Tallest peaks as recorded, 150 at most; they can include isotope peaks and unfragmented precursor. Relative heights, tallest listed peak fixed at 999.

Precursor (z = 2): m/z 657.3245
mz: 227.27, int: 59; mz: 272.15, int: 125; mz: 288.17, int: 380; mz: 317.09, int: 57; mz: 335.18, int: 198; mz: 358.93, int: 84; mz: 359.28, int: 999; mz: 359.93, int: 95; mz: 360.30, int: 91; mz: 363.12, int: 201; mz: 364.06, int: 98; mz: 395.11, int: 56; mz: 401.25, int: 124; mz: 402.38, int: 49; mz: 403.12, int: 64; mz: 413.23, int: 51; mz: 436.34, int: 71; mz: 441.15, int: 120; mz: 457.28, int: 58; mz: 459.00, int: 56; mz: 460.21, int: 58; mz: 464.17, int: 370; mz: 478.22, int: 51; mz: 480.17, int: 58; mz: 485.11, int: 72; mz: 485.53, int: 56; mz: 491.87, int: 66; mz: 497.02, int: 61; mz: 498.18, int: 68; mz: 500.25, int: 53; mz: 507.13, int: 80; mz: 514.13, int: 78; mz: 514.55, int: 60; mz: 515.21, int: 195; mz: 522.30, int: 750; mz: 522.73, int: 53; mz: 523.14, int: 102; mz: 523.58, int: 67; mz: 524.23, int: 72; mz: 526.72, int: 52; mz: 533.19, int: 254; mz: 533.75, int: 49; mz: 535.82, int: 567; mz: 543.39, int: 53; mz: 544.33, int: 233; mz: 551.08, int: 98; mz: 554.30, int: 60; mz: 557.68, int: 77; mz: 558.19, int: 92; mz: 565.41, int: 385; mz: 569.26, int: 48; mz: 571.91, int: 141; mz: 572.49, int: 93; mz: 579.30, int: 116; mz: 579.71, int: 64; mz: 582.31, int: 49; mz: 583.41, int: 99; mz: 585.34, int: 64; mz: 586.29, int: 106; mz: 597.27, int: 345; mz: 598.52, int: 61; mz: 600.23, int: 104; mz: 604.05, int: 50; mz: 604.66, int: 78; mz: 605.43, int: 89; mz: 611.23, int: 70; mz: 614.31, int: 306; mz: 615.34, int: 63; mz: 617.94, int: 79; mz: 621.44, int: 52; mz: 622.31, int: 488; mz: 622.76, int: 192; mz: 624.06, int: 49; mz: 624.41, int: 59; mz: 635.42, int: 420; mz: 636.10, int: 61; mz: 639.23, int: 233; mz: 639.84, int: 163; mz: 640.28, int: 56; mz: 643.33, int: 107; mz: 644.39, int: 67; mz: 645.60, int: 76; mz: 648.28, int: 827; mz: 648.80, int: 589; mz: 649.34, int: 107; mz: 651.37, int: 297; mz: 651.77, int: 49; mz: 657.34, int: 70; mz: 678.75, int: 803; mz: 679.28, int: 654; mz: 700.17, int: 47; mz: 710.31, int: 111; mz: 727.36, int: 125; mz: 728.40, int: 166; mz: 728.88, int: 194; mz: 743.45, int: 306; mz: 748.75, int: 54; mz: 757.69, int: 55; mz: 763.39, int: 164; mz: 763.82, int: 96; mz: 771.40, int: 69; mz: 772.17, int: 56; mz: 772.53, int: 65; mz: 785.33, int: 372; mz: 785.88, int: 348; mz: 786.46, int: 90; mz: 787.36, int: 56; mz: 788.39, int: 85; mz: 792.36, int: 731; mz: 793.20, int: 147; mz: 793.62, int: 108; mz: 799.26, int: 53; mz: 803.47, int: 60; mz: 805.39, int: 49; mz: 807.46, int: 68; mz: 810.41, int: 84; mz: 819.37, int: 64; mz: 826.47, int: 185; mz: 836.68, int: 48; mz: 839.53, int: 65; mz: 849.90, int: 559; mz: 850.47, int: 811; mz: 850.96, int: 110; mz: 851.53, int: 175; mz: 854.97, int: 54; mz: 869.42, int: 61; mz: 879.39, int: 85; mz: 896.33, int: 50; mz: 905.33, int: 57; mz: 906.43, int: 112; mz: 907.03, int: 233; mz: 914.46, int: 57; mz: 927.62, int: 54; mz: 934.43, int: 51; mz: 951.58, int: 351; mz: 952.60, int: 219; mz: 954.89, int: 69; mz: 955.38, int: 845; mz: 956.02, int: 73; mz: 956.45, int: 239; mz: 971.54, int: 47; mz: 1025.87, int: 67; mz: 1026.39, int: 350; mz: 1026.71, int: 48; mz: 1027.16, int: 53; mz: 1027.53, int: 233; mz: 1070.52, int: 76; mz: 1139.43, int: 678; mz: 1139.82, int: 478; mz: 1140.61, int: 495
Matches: {"(fo)-GGGYTSQIYAIR": 0.90}
Modifications: formylation on the N-terminus
Chemical formula: C58H88N16O19
Theoretical neutral mass: 1312.6412 Da
Precursor mass error: -5.1 ppm
Explained intensity: 37%
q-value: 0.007
From protein: 40S ribosomal protein S16 (AB1Y20_002025, A0AB34J7Y0)
Location: 68-79
Taxon: Prymnesium parvum
Measured neutral mass: 1312.634 Da
Order not shown by the fragments: G1-G2, G3-Y4
Peak annotations: 288.17 y2 | 335.18 a4 | 359.28 y3 | 363.12 b4 | 464.17 b5 | 522.30 y4 | 533.19 b6-H2O | 551.08 b6 | 586.29 y10 2+ | 635.42 y5 | 648.28 precursor-H2O 2+ | 679.28 b7 | 763.39 y6 | 792.36 b8 | 793.20 b8 iso1 | 850.47 y7 | 951.58 y8 | 952.60 y8 iso1 | 955.38 b9 | 1026.39 b10 | 1139.43 b11

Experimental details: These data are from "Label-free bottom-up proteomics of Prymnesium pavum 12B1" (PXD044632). The sample material stems from Prymnesium parvum. Conditions of this sample: strain: 12B1; material: lyophilized cell pellet; extract: tryptic peptides (urea/SDS lysate). Digestion was done with trypsin. Fragment spectra were generated by CID and measured on Orbitrap Fusion. The fragment scans are low resolution (about ±0.5 m/z).